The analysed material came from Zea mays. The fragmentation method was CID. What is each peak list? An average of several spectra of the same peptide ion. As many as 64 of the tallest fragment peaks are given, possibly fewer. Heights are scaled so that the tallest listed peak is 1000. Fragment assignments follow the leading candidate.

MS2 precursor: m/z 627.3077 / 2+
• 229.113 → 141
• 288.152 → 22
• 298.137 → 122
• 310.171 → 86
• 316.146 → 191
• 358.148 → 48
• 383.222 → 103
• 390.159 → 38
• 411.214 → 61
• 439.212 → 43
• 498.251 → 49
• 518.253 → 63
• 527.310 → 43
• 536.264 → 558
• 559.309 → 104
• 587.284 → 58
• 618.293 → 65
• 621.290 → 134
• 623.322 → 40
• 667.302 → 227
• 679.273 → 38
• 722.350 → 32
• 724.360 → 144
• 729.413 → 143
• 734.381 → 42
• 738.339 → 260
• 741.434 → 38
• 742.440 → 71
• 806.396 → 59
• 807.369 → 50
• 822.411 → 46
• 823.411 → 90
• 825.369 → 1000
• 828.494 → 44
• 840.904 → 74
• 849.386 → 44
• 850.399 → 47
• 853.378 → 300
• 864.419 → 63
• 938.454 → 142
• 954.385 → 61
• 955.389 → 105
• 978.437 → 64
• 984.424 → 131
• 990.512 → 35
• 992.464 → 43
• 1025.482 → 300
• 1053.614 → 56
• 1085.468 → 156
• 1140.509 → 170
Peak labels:
y2: 310.17
y3: 439.21
y4: 536.26
y5: 667.30
y6: 738.34
y7: 825.37
y8: 938.45
y9: 1025.48
y10: 1140.51
b2: 229.11
b3: 316.15
y4-H2O: 518.25
b3-H2O: 298.14
b4-H2O: 411.21
b5-H2O: 498.25
a3: 288.15
p-H2O^2: 618.29
int PEY: 390.16
Putative peptide: LDSISAMPEYK
Certainty: very strong, 99%
Alternative assignments: none found
Modified residues: none | Molecular formula: C55H88N12O19S | Monoisotopic mass: 1252.6009 Da | Cleavages seen: 9 of 10 | Stretches of unproven order: Y10-K11